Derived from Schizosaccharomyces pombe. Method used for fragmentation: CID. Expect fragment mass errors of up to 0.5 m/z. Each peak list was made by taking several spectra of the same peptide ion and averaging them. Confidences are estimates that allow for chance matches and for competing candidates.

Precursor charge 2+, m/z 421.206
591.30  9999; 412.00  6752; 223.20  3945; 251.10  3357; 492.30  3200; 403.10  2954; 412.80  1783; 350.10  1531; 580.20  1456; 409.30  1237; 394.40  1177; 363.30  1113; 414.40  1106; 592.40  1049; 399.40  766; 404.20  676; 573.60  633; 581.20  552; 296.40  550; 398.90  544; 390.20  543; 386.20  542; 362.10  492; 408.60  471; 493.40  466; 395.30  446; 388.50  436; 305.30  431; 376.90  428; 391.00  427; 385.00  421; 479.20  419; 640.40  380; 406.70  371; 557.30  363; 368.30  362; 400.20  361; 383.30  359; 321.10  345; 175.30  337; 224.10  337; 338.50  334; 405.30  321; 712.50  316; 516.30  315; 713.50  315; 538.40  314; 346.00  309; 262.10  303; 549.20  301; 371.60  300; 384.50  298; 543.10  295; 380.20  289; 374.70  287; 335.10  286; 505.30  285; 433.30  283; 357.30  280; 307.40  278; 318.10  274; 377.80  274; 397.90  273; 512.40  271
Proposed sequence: SYVETSR
Assignment confidence: confident, 99%
Calculated monoisotopic mass: 840.3977 Da; Intensity explained: 57%; Cleavages seen: 4 of 6; From protein: Multiple RNA-binding domain-containing protein 1 (mrd1, O13620); Protein's organism: Schizosaccharomyces pombe
Peak identities:
m/z 262.10: y2
m/z 363.30: y3
m/z 492.30: y4
m/z 591.30: y5
m/z 251.10: b2
m/z 350.10: b3
m/z 479.20: b4
m/z 580.20: b5
m/z 223.20: a2
m/z 412.00: parent-H2O++
m/z 493.40: y4 isotope
m/z 581.20: b5 isotope
m/z 592.40: y5 isotope